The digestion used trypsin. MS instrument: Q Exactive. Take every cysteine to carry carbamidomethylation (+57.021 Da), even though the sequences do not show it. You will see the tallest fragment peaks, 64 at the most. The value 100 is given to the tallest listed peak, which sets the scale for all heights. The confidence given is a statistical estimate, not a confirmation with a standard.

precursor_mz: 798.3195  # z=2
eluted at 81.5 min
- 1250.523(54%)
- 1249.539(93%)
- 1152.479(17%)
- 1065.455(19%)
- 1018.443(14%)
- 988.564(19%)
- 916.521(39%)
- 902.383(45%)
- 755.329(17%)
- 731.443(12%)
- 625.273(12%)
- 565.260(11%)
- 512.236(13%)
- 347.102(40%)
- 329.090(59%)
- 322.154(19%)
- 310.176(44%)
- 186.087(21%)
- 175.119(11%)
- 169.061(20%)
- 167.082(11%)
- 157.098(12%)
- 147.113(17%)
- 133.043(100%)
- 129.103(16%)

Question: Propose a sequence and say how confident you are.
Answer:
1) EGCPSYFNESDYK (prob. 0.99)

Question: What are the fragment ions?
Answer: {"y1-18": 129.103, "C(cam) immonium": 133.043, "y1": 147.113, "b2-18": 169.061, "y2": 310.176, "b3-18": 329.090, "b3": 347.102, "y4": 512.236, "y10^2": 625.273, "y6": 755.329, "y7": 902.383, "y8": 1065.455, "y9": 1152.479, "y10": 1249.539}